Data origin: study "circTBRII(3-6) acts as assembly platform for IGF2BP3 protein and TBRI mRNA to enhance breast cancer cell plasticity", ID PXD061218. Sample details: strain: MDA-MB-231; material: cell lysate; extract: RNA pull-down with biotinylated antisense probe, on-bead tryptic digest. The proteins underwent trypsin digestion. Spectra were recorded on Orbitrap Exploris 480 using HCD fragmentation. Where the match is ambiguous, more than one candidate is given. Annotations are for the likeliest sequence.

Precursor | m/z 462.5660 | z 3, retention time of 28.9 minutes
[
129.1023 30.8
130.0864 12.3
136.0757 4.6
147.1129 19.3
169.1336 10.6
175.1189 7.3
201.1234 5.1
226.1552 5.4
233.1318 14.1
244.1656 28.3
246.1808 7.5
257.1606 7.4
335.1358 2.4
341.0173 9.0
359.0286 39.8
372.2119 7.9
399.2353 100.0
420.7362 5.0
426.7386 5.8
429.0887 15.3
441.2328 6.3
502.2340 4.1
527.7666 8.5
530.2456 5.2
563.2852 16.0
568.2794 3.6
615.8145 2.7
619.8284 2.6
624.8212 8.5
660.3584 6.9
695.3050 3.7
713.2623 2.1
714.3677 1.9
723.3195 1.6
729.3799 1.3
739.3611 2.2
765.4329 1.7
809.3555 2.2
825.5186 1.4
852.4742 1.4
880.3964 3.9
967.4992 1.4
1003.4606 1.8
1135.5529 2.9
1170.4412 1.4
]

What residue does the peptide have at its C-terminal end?
Lysine, i.e. K.

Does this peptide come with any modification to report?
Yes. Modification entry: oxidation on M1.

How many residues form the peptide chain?
Residues: 12.

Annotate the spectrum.
147.1129 [y1 +K] | 246.1808 [y2 +V] | 765.4329 [y6] | 852.4742 [y7 +S] | 426.7386 [y7++] | 967.4992 [y8 +D] | 527.7666 [y9++ +S] | 563.2852 [y10++ +A] | 619.8284 [y11++ +I] | 129.1023 [y1-H2O] | 130.0864 [y1-NH3] | 233.1318 [a2] | 441.2328 [prec-CH4SO+++]

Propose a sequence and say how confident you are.
M(ox)IASDSHRPEVK
ID confidence: 99%

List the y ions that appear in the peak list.
y1, y2, y6, y7, y8, y9, y10 and y11.

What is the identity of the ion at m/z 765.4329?
Assignment for m/z 765.4329: y6, i.e. the last 6 residues (HRPEVK), charge 1+.